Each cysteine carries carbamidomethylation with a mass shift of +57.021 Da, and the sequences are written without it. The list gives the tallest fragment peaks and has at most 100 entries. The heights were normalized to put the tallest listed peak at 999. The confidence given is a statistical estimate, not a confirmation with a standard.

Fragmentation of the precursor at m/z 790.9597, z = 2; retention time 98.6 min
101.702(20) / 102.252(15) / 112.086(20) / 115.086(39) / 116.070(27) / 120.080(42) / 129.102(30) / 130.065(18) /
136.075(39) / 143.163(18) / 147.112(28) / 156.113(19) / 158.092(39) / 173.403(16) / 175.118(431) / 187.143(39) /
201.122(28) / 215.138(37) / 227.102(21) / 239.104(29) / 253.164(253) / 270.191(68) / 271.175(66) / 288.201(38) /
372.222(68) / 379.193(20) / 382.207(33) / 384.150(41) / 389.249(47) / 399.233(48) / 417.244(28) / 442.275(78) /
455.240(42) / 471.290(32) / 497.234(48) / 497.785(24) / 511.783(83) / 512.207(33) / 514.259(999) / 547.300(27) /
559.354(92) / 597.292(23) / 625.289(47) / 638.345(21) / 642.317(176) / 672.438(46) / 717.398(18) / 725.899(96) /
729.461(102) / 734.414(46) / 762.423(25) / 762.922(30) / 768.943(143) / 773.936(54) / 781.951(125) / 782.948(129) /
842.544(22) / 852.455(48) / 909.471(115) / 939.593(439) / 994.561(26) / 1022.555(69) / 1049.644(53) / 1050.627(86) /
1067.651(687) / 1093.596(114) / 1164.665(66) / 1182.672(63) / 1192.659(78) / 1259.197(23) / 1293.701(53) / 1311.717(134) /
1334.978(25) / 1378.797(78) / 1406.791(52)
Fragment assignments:
112.09,immonium R-NH3
158.09,y1-NH3
175.12,y1
187.14,internal TL-CO
201.12,internal VT
215.14,internal TL
253.16,b2-NH3
270.19,b2
271.18,y2-NH3
288.20,y2
372.22,y3-NH3
382.21,b3-NH3
389.25,y3
399.23,b3
455.24,b8^2
471.29,y4-NH3
497.23,b4-NH3
511.78,b9^2
514.26,b4
547.30,b10^2
559.35,y5
625.29,b5-NH3
638.35,b12-H2O^2
642.32,b5
672.44,y6
725.90,y13-NH3^2
729.46,y7
734.41,y13^2
781.95,precursor-H2O^2
842.54,y8
852.46,b7
909.47,b8
939.59,y9
994.56,a9
1022.56,b9
1049.64,y10-H2O
1050.63,y10-NH3
1067.65,y10
1093.60,b10
1164.67,y11-H2O
1182.67,y11
1192.66,b11
1293.70,b12
1311.72,y12
1378.80,a13
1406.79,b13
Leading candidate: IREDQPLGIAVTLR - high
PTMs: none; Molecular formula: C69H121N21O21; Calculated monoisotopic mass: 1579.9046 Da; Intensity explained: 84%; Bonds covered: 13 of 13; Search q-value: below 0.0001; Protein match: Large ribosomal subunit protein uL5c (RPL5, O04603); Protein positions: 134-147; Precursor neutral mass: 1579.905 Da; Residues the ladder does not order: none

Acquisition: The protease here was trypsin. The fragmentation method was HCD, and the measurements were made on Q Exactive HF.